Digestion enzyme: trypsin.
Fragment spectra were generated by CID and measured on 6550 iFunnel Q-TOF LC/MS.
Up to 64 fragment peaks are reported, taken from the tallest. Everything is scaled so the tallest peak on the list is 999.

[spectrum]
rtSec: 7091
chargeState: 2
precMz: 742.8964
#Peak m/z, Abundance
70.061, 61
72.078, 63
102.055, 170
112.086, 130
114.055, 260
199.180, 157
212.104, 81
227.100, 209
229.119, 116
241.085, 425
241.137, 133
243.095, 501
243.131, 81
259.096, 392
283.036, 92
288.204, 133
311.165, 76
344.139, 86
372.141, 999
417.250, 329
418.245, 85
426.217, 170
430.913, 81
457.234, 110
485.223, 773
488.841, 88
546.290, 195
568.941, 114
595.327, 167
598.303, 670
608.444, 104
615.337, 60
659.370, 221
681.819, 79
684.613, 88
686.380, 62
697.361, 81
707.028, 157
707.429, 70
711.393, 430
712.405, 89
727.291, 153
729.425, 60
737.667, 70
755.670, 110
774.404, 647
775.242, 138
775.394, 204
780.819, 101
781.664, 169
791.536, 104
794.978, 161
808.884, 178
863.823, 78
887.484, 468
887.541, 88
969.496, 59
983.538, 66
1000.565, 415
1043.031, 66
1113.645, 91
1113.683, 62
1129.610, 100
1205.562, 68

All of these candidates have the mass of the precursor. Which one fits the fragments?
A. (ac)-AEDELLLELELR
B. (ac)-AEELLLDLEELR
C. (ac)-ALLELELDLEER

B
Matching b and y ions: 6 for A, 15 for B and 5 for C.

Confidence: secure
Ions assigned:
102.055 imm E
112.086 imm R-NH3
114.055 b1
229.119 internal LD
243.095 b2
288.204 y2
344.139 a3
372.141 b3
417.250 y3
485.223 b4
546.290 y4
598.303 b5
659.370 y5
686.380 y11++
711.393 b6
774.404 y6
887.484 y7
983.538 y8-NH3
1000.565 y8
1113.645 y9